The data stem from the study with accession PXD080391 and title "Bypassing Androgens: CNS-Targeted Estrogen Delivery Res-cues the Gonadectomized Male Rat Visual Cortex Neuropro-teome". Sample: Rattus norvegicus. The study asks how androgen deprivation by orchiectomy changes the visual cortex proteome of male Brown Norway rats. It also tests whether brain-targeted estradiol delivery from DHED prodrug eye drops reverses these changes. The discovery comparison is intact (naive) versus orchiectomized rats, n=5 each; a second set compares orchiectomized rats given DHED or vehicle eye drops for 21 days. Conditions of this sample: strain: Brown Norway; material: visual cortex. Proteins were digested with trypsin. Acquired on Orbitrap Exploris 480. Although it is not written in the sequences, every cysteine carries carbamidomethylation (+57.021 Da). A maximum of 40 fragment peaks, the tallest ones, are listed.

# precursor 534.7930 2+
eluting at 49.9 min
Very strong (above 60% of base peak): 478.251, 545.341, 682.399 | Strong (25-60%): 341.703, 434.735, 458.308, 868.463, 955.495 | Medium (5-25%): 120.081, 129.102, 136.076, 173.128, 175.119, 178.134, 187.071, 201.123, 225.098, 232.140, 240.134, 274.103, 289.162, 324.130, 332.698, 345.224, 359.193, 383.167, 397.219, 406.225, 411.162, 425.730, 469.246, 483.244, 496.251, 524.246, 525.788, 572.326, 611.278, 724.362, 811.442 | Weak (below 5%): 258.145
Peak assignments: 175.119 = y1, 240.134 = b2-H2O, 258.145 = b2, 332.698 = y5-H2O++, 341.703 = y5++, 359.193 = a3, 397.219 = y6-H2O++, 406.225 = y6++, 496.251 = a4, 524.246 = b4, 525.788 = prec-H2O++, 545.341 = y4, 682.399 = y5, 811.442 = y6
Peptide: EKEHEKLR
Chance of being right: 0.65
Next best: EKHEEKLR (confidence 0.10)
These differ by one swap of neighbours.